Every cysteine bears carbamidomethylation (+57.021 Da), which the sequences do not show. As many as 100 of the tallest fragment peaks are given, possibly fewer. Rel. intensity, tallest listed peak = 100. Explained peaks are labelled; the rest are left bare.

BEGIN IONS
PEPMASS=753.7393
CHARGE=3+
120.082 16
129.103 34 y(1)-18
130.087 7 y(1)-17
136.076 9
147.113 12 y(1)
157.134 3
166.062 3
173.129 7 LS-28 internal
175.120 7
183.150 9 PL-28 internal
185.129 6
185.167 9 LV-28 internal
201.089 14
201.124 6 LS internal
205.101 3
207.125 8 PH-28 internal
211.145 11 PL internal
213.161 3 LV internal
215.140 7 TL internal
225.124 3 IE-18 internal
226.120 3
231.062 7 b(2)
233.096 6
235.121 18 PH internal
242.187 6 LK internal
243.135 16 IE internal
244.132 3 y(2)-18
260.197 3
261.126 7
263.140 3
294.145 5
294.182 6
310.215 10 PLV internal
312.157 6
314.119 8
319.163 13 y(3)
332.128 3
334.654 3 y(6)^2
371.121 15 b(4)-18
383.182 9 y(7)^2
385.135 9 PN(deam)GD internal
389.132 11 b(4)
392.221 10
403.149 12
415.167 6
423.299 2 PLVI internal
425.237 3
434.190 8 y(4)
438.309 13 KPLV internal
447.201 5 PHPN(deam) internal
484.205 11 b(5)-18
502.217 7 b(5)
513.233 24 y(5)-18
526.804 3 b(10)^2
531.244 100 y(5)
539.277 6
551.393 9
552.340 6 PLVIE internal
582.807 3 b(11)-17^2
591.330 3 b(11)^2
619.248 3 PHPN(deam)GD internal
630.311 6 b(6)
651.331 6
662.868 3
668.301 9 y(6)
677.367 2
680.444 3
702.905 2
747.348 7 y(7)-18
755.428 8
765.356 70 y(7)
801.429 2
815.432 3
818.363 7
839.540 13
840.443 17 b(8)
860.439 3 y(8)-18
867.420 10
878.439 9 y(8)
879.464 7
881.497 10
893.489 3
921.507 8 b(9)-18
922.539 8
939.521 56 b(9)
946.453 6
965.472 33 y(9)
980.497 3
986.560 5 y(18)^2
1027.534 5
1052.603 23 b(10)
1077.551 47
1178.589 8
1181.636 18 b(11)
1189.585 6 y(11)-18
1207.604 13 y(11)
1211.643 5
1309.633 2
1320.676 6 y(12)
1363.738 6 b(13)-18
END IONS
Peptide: DDGTLKPLVIELSLPHPN(deam)GDK (0.99)
Chemical formula: C100H163N25O34
Theoretical neutral mass: 2258.1794 Da
Error: +7.4 ppm
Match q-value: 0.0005

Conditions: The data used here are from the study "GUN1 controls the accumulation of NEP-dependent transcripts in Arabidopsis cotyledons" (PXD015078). The sample was sourced from Arabidopsis thaliana. Sample conditions: strain: Col-0; genotype: wild type; material: seedlings (cotyledons); treatment: lincomycin; time: 6 days after sowing; extract: soluble protein fraction. The peptides result from digestion with trypsin. These spectra were measured on Q Exactive.